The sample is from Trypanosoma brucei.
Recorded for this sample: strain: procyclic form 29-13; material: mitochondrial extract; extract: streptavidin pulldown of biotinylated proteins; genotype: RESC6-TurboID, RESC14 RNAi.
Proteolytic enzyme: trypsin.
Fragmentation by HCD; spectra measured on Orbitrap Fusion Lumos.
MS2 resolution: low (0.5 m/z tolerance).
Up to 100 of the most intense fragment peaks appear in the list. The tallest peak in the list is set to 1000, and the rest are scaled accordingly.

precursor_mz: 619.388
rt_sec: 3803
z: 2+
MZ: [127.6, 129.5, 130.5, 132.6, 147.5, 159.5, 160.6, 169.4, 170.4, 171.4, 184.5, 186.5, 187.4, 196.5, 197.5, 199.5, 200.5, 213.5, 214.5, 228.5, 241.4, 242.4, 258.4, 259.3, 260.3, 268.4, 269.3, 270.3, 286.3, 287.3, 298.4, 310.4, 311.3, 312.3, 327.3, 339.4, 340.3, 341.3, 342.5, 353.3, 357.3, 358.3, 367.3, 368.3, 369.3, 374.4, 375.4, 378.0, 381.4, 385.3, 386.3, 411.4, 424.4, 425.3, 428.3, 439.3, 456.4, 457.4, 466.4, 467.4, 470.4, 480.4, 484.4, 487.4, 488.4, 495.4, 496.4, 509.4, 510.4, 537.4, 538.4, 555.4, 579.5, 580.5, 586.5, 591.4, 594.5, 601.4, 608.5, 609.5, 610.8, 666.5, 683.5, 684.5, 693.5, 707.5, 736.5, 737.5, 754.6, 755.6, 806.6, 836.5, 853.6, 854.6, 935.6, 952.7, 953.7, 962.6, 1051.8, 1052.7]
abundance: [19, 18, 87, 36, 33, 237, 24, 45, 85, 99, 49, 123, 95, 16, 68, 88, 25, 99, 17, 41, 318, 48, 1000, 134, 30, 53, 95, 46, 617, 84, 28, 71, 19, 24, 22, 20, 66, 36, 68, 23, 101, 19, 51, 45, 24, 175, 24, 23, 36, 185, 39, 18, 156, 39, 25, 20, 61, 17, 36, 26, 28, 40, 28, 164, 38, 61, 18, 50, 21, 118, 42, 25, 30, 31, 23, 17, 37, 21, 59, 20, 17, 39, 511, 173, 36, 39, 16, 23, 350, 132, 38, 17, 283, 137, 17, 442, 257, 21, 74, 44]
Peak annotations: [(260.3, "y2"), (374.4, "y3"), (487.4, "y4"), (586.5, "y5"), (683.5, "y6"), (754.6, "y7"), (853.6, "y8"), (952.7, "y9"), (1051.8, "y10"), (286.3, "b2"), (385.3, "b3"), (484.4, "b4"), (555.4, "b5"), (470.4, "y4-NH3"), (666.5, "y6-NH3"), (737.5, "y7-NH3"), (367.3, "b3-H2O"), (466.4, "b4-H2O"), (537.4, "b5-H2O"), (258.4, "a2"), (456.4, "a4"), (357.3, "a3 or y3-NH3"), (375.4, "y3 13C"), (386.3, "b3 13C"), (488.4, "y4 13C"), (538.4, "b5-H2O 13C"), (684.5, "y6 13C"), (755.6, "y7 13C"), (854.6, "y8 13C"), (953.7, "y9 13C"), (1052.7, "y10 13C")]
Call: WVVVAPVINIK
Conf.: 99%
Chemical formula: C61H100N14O13
Calculated monoisotopic mass: 1236.7594 Da
Intensity explained: 60%
Bond coverage: 9 of 10
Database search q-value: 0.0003
Protein's organism: Trypanosoma brucei
Measured neutral mass: 1236.761 Da
Stretches of unproven order: I10-K11